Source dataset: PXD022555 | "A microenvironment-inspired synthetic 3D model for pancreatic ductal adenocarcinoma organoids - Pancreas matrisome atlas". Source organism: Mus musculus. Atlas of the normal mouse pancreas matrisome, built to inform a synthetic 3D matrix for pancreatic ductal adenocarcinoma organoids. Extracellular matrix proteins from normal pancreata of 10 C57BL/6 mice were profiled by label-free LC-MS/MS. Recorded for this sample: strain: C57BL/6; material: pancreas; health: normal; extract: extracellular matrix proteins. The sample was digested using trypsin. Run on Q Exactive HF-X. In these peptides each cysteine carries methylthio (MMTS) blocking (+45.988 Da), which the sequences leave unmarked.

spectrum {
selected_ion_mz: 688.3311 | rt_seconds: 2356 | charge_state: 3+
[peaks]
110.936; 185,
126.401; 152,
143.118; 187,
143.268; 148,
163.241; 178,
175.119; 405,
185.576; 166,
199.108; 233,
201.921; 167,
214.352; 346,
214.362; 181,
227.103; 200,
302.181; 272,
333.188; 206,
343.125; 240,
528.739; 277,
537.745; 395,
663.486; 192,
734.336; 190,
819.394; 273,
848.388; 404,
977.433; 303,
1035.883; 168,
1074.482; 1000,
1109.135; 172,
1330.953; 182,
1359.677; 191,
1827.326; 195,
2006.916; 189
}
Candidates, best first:
* LSGISM(ox)DVAVPENTGQDSAR - 0.90
Mods: oxidation on M6; Elemental formula: C83H139N25O34S; Calculated monoisotopic mass: 2061.9637 Da; Precursor mass error: +3.8 ppm; Explained intensity: 50%; Bond coverage: 6 of 19; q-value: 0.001; Species: Mus musculus; Neutral mass: 2061.971 Da; Order not fixed by the main ion series: L1-V8, A9-V10, N13-D17, S18-A19
Ions assigned:
1074.482: y10
175.119: y1
848.388: y8
537.745: y10++
977.433: y9
528.739: y10-H2O++
819.394: b8
199.108: internal-PE-CO
333.188: y3
227.103: internal-PE